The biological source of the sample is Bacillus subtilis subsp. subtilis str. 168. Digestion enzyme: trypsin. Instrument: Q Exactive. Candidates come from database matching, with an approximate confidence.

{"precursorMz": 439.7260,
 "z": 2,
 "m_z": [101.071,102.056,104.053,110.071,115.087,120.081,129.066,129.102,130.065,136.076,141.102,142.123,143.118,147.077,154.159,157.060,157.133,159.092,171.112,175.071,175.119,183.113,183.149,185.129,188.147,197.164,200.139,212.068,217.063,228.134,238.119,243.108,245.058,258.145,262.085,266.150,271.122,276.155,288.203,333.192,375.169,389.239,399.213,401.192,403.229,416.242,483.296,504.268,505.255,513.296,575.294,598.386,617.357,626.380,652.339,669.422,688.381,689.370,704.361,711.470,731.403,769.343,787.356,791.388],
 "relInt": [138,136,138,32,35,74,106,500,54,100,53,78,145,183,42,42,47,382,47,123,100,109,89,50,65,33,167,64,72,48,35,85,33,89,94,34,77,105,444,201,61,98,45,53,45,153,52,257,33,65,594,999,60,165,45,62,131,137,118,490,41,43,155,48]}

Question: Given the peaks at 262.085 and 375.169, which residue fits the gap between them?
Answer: The step is 113.084; leucine or isoleucine (L/I) has residue mass 113.084 and matches it.

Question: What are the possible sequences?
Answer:
- M[Oxidation]NITDIR, high, 90%

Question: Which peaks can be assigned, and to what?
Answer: immonium M at 104.053, y1 at 175.119, b2-NH3 at 245.058, b2 at 262.085, y2 at 288.203, b3 at 375.169, y3 at 403.229, y5 at 617.357, y6 at 731.403

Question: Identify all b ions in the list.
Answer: b2 and b3.

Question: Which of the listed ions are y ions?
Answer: y1, y2, y3, y5 and y6.

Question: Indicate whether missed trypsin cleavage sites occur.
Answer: There are none.

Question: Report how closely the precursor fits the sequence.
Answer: The error is +5.3 ppm relative to the theoretical m/z of 439.7237.